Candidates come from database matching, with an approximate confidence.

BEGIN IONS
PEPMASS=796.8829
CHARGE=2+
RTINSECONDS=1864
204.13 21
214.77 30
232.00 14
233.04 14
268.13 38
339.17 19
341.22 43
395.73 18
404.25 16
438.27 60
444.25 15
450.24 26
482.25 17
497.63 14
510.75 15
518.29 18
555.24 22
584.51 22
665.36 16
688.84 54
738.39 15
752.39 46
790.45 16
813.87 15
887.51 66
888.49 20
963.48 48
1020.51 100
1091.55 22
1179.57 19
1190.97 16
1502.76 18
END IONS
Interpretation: DTPTSAGPNSFNK[Lactyl]GK, fair
Neutral mass: 1591.751 Da
Peak assignments: 1020.51 -> y9, 688.84 -> y13²⁺, 963.48 -> y8, 752.39 -> y6, 1091.55 -> y10, 555.24 -> b6-H2O, 204.13 -> y2, 518.29 -> y4, 482.25 -> y8²⁺, 665.36 -> y5, 404.25 -> y3, 510.75 -> y9²⁺

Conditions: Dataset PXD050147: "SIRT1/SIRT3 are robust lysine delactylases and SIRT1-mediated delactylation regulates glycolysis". The sample was sourced from Homo sapiens. Recorded for this sample: strain: HepG2; material: cells; health: hepatoblastoma; genotype: SIRT1 knockout; extract: lysine lactylation peptide enrichment (pan anti-Kla). The protease here was trypsin. MS2 spectra: HCD, acquired on Q Exactive HF.